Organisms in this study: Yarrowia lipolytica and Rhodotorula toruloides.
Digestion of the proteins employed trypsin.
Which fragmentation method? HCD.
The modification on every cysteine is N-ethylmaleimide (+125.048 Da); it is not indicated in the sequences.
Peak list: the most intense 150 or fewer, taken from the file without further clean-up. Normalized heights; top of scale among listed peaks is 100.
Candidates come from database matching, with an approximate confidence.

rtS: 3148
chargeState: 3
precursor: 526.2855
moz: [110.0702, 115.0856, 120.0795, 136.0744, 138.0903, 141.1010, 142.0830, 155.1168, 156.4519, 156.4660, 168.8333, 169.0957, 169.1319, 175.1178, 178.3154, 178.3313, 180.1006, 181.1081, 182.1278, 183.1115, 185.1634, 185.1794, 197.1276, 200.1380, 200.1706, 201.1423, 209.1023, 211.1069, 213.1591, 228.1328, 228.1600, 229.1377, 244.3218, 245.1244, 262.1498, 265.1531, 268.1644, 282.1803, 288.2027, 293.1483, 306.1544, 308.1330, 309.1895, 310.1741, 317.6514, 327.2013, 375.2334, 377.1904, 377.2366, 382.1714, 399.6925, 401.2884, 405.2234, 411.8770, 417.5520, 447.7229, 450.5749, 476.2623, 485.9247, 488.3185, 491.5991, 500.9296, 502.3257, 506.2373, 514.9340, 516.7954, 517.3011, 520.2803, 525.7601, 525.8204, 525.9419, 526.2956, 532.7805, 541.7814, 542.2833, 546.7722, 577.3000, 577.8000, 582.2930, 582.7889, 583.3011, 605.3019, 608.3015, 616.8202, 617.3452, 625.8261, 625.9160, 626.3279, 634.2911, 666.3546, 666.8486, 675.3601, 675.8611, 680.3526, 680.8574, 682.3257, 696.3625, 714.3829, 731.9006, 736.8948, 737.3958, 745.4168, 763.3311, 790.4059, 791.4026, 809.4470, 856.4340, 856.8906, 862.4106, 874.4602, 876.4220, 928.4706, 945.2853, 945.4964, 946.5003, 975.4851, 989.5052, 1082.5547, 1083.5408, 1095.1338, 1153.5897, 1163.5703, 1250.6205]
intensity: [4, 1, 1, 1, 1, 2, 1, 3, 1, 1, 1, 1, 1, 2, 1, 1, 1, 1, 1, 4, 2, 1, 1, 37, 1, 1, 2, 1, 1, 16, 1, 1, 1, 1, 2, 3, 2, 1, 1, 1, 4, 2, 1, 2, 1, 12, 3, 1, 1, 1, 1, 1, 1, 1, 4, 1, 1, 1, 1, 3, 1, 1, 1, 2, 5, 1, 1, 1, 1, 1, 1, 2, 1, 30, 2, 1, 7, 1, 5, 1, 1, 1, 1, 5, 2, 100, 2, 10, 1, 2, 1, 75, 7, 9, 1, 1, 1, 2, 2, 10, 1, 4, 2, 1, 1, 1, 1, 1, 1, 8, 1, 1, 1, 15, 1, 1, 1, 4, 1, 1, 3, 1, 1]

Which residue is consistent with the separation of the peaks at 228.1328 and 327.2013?
The residue mass of valine (V) is 99.0684, which matches the gap of 99.0685.

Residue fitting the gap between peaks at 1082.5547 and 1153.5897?
The distance between the peaks is 71.0350, which fits the residue mass of alanine (A), 71.0371.

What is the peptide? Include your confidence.
1. NLVPAHAEQELLSR, almost certain, 99%

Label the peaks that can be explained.
| m/z | ion |
|---|---|
| 625.8261 | y11++ |
| 675.3601 | y12++ |
| 200.1380 | a2 |
| 541.7814 | y9++ |
| 228.1328 | b2 |
| 945.4964 | y8 |
| 327.2013 | b3 |
| 626.3279 | y11++ 13C |
| 874.4602 | y7 |
| 577.3000 | y10++ |
| 675.8611 | y12++ 13C |
| 616.8202 | y11-H2O++ |
| 745.4168 | y6 |
| 1082.5547 | y9 |
| 306.1544 | internal-PAH |
| 110.0702 | immonium H |
| 417.5520 | y11+++ |
| 1153.5897 | y10 |
| 488.3185 | y4 |
| 375.2334 | y3 |
| 268.1644 | internal-VPA |
| 506.2373 | internal-PAHAE |
| 262.1498 | y2 |
| 731.9006 | y13++ |
| 666.3546 | y12-H2O++ |
| 209.1023 | internal-AH |
| 310.1741 | b3-NH3 |
| 175.1178 | y1 |
| 542.2833 | y9++ 13C |
| 141.1010 | internal-PA-CO |
| 185.1634 | internal-LV-CO |
| 377.1904 | internal-PAHA |
| 405.2234 | internal-VPAH |
| 169.1319 | internal-VP-CO |
| 946.5003 | y8 13C |
| 520.2803 | p-H2O+++ |
| 309.1895 | b3-H2O |
| 197.1276 | internal-VP |
| 634.2911 | internal-PAHAEQ |
| 577.8000 | y10++ 13C |
| 213.1591 | internal-LV |
| 245.1244 | y2-NH3 |
| 450.5749 | y12+++ |
| 201.1423 | a2 13C |
| 532.7805 | y9-H2O++ |
| 181.1081 | internal-AH-CO |
| 928.4706 | y8-NH3 |
| 169.0957 | internal-PA |
| 211.1069 | b2-NH3 |
| 229.1377 | b2 13C |